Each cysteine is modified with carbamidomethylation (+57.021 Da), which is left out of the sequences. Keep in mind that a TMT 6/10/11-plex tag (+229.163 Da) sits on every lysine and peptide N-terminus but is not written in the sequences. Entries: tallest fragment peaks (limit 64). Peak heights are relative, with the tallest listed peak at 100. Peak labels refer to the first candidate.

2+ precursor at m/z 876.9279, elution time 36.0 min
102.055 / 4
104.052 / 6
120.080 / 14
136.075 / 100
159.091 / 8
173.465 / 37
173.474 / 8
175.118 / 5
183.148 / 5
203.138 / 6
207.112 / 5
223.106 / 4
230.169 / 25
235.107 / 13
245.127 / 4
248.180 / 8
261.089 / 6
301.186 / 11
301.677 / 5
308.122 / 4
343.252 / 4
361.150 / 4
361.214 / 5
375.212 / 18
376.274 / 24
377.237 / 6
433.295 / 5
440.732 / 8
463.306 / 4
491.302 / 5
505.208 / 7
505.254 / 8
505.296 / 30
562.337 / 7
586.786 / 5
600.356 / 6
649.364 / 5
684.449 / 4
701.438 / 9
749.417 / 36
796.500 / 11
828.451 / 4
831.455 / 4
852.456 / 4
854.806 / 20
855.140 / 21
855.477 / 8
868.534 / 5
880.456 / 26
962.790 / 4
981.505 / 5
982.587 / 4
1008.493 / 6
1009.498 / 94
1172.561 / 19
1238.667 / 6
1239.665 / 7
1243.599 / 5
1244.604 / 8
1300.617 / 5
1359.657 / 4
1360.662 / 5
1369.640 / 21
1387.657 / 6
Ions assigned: y(2) +AL 203.138; b(1) +F 377.237; b(2) +Q 505.296; b(4) +PF 749.417; b(5) +M 880.456; b(6) +E 1009.498; b(7) +Y 1172.561; b(8) +A 1243.599; b(9) +G 1300.617; b(10) +S 1387.657; b(10)-18 1369.640; a(5) 852.456; a(6) 981.505; a(10) 1359.657; int. YA-28 207.112; int. YA 235.107; int. PF 245.127; int. ME 261.089; int. GSY 308.122; int. PFME 505.208; immonium E 102.055; immonium M 104.052; immonium F 120.080; immonium Y 136.075; tag ion 230.169; a(10) M+1 1360.662
Rank 1: FQPFMEYAGSYAL - 99%
Theoretical neutral mass: 1751.8432 Da | Bond coverage: 10 of 12 | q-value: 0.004 | Protein: Indoleamine 2,3-dioxygenase-like protein (CTHT_0051700, G0SDG5) | Order not shown by the fragments: P3-F4, A12-L13

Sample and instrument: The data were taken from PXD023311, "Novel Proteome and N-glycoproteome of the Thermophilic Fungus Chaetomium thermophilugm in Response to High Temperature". Sample from Thermochaetoides thermophila. Experimental condition: strain: CGMCC 3.17990; material: mycelium; medium: CCM medium; time: 3 days growth; temperature: 30, 50 and 55 °C mixed in one TMT set; fraction: 14. Proteolysis: trypsin. Acquisition: HCD on Q Exactive Plus.